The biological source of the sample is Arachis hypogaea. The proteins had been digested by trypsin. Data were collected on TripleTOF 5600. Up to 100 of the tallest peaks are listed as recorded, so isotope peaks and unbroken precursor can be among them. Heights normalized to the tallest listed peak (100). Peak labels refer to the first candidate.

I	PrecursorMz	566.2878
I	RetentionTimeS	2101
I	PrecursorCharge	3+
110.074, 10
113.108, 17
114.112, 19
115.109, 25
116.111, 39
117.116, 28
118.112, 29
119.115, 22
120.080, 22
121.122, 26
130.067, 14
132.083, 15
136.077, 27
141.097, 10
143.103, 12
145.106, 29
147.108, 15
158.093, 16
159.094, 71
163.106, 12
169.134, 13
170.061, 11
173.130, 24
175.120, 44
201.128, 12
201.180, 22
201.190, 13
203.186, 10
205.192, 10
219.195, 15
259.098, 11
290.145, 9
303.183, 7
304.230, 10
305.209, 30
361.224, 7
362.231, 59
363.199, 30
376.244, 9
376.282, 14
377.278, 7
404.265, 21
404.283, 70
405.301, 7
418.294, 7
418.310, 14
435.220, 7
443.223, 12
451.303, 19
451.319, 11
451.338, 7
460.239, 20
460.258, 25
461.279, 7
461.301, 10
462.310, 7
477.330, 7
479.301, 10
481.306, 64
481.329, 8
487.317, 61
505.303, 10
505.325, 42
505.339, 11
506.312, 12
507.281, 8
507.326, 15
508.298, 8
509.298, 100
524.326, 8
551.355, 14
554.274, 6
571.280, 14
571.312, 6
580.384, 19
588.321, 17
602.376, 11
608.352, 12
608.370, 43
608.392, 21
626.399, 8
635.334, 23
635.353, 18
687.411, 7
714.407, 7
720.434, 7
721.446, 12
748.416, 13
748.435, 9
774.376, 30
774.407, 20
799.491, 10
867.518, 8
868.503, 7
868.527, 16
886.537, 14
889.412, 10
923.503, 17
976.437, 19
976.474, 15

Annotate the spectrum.
175.120 y_1+, 290.145 y_2+, 460.258 y_4+, 588.321 y_5+, 774.376 y_6+, 889.412 y_7+, 976.437 y_8+, 362.231 b_1+, 509.298 b_2+, 608.370 b_3+, 721.446 b_4+, 923.503 b_6+, 158.093 y_1-NH3+, 443.223 y_4-NH3+, 571.280 y_5-NH3+, 481.306 a_2+, 580.384 a_3+, 159.094 imm W, 305.209 cleaved tag, 113.108 reporter, 114.112 reporter, 115.109 reporter, 116.111 reporter, 117.116 reporter, 118.112 reporter, 119.115 reporter, 121.122 reporter

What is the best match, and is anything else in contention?
(+304.21)-GFVISDWQGIDR, 99%